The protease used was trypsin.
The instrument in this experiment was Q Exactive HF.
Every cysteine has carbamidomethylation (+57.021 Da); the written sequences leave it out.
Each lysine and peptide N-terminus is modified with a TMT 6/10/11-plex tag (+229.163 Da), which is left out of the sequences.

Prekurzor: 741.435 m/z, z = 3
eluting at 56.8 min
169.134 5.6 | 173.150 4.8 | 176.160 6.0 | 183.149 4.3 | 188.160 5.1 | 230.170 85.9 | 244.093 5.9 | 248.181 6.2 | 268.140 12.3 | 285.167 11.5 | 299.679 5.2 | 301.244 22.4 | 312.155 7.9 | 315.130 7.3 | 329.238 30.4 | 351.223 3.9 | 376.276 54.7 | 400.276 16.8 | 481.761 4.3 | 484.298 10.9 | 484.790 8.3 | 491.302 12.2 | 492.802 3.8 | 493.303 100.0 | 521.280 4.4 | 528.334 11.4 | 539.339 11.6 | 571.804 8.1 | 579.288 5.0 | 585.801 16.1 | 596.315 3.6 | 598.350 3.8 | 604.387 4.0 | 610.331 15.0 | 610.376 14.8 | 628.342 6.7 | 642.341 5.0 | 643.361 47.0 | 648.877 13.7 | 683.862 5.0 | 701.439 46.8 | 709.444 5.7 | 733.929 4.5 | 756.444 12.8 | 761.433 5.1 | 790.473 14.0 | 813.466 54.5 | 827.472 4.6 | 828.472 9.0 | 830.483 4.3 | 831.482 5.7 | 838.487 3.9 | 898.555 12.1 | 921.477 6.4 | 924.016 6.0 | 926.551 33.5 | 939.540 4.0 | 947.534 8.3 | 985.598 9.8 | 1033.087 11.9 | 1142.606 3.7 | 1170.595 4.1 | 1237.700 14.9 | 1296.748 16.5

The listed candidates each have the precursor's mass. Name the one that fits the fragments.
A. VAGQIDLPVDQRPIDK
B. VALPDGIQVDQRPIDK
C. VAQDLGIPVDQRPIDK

C, namely VAQDLGIPVDQRPIDK.

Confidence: 0.99
Assignments:
230.170 cleaved tag
244.093 internal QD
285.167 internal QR
301.244 a1
312.155 internal PVD
315.130 internal AQD
329.238 b1
351.223 y4^2
376.276 y1
400.276 b2
484.298 y6-H2O^2
484.790 y6-NH3^2
491.302 y2
493.303 y6^2
528.334 b3
596.315 internal PVDQR
604.387 y3
643.361 b4
648.877 y9^2
701.439 y4
733.929 y11^2
756.444 b5
761.433 b12^2
790.473 y12^2
813.466 b6
898.555 a7
924.016 b15^2
926.551 b7
947.534 y15^2
985.598 y6
1237.700 b10
1296.748 y9
Likely interfering peptide: RPDEVTNELTEVAYK/3 at m/z 741.41, with y2 539.339, b3 598.350, y3 610.376, y4 709.444, y5 838.487, y6 939.540, b8 1170.595